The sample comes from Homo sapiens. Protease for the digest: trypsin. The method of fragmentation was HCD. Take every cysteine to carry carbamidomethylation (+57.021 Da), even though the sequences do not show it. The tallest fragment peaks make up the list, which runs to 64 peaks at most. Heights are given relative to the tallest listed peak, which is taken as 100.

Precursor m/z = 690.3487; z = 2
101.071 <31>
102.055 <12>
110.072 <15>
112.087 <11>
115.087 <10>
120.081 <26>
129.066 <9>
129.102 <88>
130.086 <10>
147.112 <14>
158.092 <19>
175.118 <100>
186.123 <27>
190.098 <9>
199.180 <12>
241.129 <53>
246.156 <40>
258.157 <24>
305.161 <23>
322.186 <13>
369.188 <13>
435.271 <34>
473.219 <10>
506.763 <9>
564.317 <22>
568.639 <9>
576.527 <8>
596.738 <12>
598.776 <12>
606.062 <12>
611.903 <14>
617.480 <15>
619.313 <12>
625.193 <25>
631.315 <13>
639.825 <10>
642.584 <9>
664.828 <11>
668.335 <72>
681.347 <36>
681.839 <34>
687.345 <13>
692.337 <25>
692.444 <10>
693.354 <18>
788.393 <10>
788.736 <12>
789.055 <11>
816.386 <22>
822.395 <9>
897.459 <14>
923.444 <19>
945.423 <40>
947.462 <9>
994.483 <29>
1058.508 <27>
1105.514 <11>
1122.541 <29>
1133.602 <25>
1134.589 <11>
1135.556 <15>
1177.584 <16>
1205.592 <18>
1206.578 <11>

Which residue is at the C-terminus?
That is arginine (R).

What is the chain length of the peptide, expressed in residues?
It contains 11 residues.

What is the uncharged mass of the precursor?
1378.683 Da. Working: subtract the proton mass 1.00728 from the m/z, then multiply by 2.

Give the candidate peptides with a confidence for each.
TRQATEEELFR
Confidence: very strong, 99%

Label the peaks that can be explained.
101.071 -> Q immonium | 102.055 -> E immonium | 112.087 -> R-NH3 immonium | 120.081 -> F immonium | 158.092 -> y1-NH3+ | 175.118 -> y1+ | 241.129 -> b2-NH3+ | 258.157 -> b2+ | 305.161 -> y2-NH3+ | 322.186 -> y2+ | 369.188 -> b3-NH3+ | 435.271 -> y3+ | 473.219 -> b8++ | 564.317 -> y4+ | 631.315 -> y10-NH3++ | 639.825 -> y10++ | 681.347 -> p-H2O++ | 681.839 -> p-NH3++ | 687.345 -> b6+ | 693.354 -> y5+ | 788.393 -> a7+ | 816.386 -> b7+ | 822.395 -> y6+ | 923.444 -> y7+ | 945.423 -> b8+ | 994.483 -> y8+ | 1058.508 -> b9+ | 1105.514 -> y9-NH3+ | 1122.541 -> y9+ | 1177.584 -> a10+ | 1205.592 -> b10+

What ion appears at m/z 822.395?
mz=822.395; ion=y6+; description=the last 6 residues (EEELFR), charge 1+

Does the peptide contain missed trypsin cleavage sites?
Yes, 1; the enzyme did not cut after R2.